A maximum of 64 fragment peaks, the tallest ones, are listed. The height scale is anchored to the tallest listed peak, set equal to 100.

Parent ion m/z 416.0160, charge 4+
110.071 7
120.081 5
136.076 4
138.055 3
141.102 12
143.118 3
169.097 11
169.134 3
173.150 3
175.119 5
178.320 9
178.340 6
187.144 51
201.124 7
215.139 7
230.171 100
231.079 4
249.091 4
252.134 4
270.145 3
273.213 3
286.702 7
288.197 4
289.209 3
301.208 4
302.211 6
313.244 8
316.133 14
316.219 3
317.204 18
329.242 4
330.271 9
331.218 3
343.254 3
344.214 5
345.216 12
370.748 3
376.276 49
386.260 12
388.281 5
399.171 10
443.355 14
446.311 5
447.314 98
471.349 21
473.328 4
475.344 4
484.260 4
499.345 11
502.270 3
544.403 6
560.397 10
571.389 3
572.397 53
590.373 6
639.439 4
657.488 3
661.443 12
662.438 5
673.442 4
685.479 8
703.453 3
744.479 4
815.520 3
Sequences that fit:
- TLK[+229.1629]IPAM[+15.9949]TIAK[+229.1629] [95%]
Formula: C70[13C]8H139N15[15N]2O19S
Theoretical neutral mass: 1660.0363 Da
Mass error: -0.8 ppm
Explained intensity: 69%
Bonds covered: 7 of 10
Matched peaks:
376.276: y1
447.314: y2
560.397: y3
661.443: y4
215.139: b2
572.397: b3
286.702: b3(2+)
685.479: b4
744.479: y5-64
815.520: y6-64
187.144: a2
544.403: a3
657.488: a4
141.102: int. PA-28
169.097: int. PA
231.079: int. M[+15.9949]T-18
249.091: int. M[+15.9949]T
316.133: int. PAM[+15.9949]
443.355: int. LK[+229.1629]-28
471.349: int. LK[+229.1629]
639.439: int. K[+229.1629]IPA
230.171: cleaved tag

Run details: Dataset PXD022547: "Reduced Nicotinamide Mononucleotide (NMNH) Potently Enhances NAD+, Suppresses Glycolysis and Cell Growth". Derived from Homo sapiens. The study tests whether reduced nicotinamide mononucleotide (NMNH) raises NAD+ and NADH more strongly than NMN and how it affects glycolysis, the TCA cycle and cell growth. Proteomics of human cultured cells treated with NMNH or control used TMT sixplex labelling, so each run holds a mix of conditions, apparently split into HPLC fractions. Experimental condition: material: cultured cells. Proteolytic enzyme: trypsin. Fragmentation: HCD; instrument: Orbitrap Fusion Lumos.